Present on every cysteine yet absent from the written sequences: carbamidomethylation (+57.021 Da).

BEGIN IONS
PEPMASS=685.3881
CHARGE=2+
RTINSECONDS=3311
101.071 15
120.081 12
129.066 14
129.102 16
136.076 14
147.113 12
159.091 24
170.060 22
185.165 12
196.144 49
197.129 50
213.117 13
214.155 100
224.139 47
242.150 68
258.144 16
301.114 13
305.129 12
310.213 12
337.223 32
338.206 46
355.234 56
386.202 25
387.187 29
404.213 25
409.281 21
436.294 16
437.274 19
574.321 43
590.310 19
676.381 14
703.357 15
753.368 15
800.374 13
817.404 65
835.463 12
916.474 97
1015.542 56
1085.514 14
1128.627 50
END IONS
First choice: QLLVVNEGIQEK
P(correct): 0.99
Not ruled out: nothing close
Formula: C60H104N16O20
Bonds covered: 8 of 11
Protein: Uncharacterized protein (DPMN_187128, A0A9D4DMR7)
Residues: 148-159
Precursor neutral mass: 1368.762 Da
Explained peaks: y1 (147.113); y3 (404.213); y5 (574.321); y6 (703.357); y7 (817.404); y8 (916.474); y9 (1015.542); y10 (1128.627); b2 (242.150); b3 (355.234); y1-H2O (129.102); y2-H2O (258.144); y3-H2O (386.202); y3-NH3 (387.187); y7-NH3 (800.374); b2-H2O (224.139); b3-H2O (337.223); b3-NH3 (338.206); b4-H2O (436.294); b4-NH3 (437.274); b8-H2O (835.463); a1 (101.071); a2 (214.155); p-H2O 2+ (676.381); int. NEG (301.114)

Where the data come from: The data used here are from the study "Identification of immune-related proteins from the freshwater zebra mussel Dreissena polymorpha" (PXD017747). The sample was obtained from Dreissena polymorpha. Protease used: trypsin. Mass spectrometer used: Q Exactive HF.